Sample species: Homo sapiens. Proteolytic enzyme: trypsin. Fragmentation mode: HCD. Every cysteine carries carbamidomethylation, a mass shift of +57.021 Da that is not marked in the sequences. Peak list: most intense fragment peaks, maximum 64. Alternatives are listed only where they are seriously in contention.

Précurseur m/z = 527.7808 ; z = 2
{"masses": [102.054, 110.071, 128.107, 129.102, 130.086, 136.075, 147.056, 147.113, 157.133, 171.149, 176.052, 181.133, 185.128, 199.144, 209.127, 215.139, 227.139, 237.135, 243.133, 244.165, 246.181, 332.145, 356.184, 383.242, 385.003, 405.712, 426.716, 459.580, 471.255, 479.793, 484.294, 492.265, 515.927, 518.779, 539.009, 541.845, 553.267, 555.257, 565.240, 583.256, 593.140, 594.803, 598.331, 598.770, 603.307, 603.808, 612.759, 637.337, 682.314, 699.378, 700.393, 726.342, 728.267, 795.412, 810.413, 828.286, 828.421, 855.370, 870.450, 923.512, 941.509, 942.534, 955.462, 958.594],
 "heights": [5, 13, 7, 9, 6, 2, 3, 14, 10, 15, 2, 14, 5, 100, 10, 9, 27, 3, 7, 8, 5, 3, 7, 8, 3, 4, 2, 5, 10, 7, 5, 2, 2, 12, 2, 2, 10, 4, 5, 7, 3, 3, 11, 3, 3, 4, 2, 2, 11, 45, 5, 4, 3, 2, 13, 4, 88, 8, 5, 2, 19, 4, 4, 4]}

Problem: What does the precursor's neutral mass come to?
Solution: 1053.547 Da = 2 × (m/z − 1.00728).

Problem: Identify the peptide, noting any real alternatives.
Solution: (+42.01)-ALETNTHVK
P(correct): 0.99
Other contenders: -

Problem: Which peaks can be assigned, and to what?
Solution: y1 (147.113), y2 (246.181), y3 (383.242), y4 (484.294), y5 (598.331), y6 (699.378), y7 (828.421), y8 (941.509), y8++ (471.255), b2 (227.139), b3 (356.184), y1-H2O (129.102), y1-NH3 (130.086), y7-H2O (810.413), y7-H2O++ (405.712), b2-H2O (209.127), b5-H2O (553.267), a2 (199.144), prec-H2O++ (518.779), internal LE-CO (215.139), internal HV (237.135), internal LE (243.133), immonium E (102.054), immonium H (110.071)